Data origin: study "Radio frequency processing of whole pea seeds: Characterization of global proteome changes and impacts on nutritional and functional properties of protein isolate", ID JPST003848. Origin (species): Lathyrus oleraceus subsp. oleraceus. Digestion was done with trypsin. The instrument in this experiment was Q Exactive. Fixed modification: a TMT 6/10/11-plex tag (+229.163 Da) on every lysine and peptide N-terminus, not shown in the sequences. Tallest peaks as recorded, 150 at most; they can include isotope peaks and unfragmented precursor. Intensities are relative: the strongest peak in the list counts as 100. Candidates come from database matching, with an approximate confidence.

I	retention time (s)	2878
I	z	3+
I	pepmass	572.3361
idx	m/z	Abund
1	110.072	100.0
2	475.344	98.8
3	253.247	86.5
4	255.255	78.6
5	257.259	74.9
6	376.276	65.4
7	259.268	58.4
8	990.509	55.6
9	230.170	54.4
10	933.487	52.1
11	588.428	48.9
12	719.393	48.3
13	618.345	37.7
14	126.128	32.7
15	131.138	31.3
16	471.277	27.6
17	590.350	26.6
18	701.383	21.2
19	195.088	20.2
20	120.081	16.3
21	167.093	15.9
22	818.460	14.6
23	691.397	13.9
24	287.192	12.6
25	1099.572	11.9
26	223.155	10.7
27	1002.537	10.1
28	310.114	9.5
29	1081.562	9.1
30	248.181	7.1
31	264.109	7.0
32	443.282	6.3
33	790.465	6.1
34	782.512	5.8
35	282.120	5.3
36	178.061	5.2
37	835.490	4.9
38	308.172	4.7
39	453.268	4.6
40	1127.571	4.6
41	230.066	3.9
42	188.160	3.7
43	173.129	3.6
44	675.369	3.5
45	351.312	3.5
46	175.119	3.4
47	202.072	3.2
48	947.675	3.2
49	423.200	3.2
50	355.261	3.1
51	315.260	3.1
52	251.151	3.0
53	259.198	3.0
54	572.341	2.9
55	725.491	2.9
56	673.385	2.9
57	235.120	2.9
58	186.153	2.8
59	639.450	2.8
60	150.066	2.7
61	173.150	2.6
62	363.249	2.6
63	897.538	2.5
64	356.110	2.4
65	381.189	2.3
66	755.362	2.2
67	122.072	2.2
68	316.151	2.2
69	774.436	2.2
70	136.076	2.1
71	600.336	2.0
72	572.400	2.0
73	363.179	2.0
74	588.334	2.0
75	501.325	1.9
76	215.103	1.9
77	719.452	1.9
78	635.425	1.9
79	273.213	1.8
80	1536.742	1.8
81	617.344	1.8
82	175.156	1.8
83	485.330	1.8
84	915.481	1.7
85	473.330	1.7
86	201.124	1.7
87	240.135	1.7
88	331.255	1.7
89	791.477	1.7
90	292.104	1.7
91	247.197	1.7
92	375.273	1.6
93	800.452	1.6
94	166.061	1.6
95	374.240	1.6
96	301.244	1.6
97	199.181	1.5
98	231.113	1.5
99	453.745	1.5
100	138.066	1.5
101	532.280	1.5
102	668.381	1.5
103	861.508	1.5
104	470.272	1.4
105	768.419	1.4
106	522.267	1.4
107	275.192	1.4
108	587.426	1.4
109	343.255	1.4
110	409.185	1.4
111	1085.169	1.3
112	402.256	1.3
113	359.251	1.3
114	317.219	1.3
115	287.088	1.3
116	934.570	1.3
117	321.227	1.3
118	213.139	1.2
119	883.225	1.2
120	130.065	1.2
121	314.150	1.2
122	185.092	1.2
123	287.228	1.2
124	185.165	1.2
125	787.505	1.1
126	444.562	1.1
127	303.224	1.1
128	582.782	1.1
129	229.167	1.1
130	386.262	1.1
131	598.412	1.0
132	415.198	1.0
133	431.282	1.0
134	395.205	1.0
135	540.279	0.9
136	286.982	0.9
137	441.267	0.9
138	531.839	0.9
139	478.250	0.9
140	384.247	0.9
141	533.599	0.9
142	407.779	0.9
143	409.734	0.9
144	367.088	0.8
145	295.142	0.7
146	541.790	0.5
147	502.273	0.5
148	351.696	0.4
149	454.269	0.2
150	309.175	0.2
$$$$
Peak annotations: 376.28 -> y1, 475.34 -> y2, 588.43 -> y3, 725.49 -> y4, 363.25 -> y4++, 782.51 -> y5, 897.54 -> y6, 287.19 -> b1, 384.25 -> b2, 471.28 -> b3, 618.35 -> b4, 719.39 -> b5, 818.46 -> b6, 933.49 -> b7, 990.51 -> b8, 1127.57 -> b9, 359.25 -> y1-NH3, 453.27 -> b3-H2O, 600.34 -> b4-H2O, 701.38 -> b5-H2O, 800.45 -> b6-H2O, 915.48 -> b7-H2O, 259.20 -> a1, 443.28 -> a3, 590.35 -> a4, 691.40 -> a5, 790.47 -> a6, 1099.57 -> a9, 167.09 -> internal-GH-CO, 173.13 -> internal-TV-CO, 185.09 -> internal-PS, 195.09 -> internal-GH, 201.12 -> internal-TV, 215.10 -> internal-VD, 223.16 -> internal-HI-CO, 251.15 -> internal-HI, 308.17 -> internal-GHI, 310.11 -> internal-DGH, 316.15 -> internal-TVD, 409.19 -> internal-VDGH, 423.20 -> internal-DGHI, 532.28 -> internal-PSFTV, 110.07 -> imm(H), 120.08 -> imm(F), 230.17 -> cleaved tag, 126.13 -> tag reporter, 131.14 -> tag reporter, 309.18 -> internal-GHI M+1, 454.27 -> b3-H2O M+1
Candidate: GPSFTVDGHIVK
Estimated confidence: secure, 99%
Lower-ranked matches: none in contention
Theoretical neutral mass: 1713.9820 Da
Intensity explained: 64%
From protein: Amine oxidase (KIW84_053182, A0A9D4WPS3)
Protein positions: 303-314
Observed mass: 1713.986 Da